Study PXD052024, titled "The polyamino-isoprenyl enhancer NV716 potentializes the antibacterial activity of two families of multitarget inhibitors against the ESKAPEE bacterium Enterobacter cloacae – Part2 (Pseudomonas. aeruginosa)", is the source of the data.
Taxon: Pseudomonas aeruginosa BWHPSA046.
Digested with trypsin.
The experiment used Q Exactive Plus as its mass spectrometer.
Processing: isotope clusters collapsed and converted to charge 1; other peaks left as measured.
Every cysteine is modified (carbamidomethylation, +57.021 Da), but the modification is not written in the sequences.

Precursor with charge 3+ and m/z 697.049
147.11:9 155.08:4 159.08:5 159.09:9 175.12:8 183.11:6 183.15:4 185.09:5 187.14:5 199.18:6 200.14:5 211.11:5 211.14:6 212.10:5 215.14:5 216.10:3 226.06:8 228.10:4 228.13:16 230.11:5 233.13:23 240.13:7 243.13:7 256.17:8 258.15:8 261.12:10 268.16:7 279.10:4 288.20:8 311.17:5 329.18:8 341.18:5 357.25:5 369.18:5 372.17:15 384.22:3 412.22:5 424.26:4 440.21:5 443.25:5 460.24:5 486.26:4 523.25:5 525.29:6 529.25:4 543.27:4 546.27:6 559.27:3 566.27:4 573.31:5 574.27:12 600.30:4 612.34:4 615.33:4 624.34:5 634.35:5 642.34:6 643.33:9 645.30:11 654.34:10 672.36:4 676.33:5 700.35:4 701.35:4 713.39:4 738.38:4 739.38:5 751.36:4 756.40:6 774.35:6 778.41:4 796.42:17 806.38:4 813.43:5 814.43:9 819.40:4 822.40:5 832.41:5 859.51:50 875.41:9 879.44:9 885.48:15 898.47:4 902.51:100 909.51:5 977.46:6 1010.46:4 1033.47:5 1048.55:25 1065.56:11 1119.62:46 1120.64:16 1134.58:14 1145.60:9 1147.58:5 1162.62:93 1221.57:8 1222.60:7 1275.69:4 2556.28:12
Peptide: AAIETGVATLPYPK(carb)NYPLK (0.90)
Modifications: carbamylation on K14
Molecular formula: C97H153N23O28
Bond coverage: 12 of 18
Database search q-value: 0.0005
Precursor neutral mass: 2088.125 Da
Residues the ladder does not order: A1-I3, E4-T5, P13-K14, N15-Y16, P17-L18
Labelled peaks: y(1) at 147.11, int(GVA) at 228.13, int(TGV-H2O) at 240.13, b(3) at 256.17, int(TGV) at 258.15, int(TGVA) at 329.18, y(3) at 357.25, y(7)-NH3++ at 443.25, b(5) at 486.26, b(6) at 543.27, y(9)-NH3++ at 573.31, b(7)-H2O at 624.34, y(5) at 634.35, b(7) at 642.34, b(8) at 713.39, int(PK(carb)NYPL) at 756.40, b(9)-H2O at 796.42, b(9) at 814.43, y(7)-NH3 at 885.48, y(7) at 902.51, b(10)-H2O at 909.51, y(8)-NH3 at 1048.55, y(8) at 1065.56, y(9)-NH3 at 1145.60, y(9) at 1162.62, y(10) at 1275.69